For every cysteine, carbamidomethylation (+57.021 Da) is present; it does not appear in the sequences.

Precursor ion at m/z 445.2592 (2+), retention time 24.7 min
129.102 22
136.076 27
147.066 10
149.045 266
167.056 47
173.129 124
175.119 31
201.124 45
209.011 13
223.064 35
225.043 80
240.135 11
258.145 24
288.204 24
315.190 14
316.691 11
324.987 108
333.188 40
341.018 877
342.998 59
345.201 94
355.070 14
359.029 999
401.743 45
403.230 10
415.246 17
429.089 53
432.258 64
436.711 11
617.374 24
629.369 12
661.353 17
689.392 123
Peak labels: 175.119 = y1+, 333.188 = y3+, 316.691 = y6++, 258.145 = b3+, 240.135 = b3-H2O+
Suggested sequence: GISVLSGTR (90%)
Molecular formula: C37H68N12O13; Calculated mass: 888.5029 Da; Intensity explained: 3%; Cleavages seen: 3 of 8; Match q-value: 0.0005; Protein match: Uncharacterized protein Rv3660c (Rv3660c, P9WKX7); Organism: Mycobacterium tuberculosis; Neutral mass: 888.504 Da; Residues whose order the peaks leave open: G1-S3, V4-S6, G7-T8

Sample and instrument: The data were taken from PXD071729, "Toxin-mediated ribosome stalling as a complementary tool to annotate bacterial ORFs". Source species: Mycobacterium tuberculosis H37Rv. Proteins were subjected to digestion with trypsin. Spectra from Orbitrap Eclipse.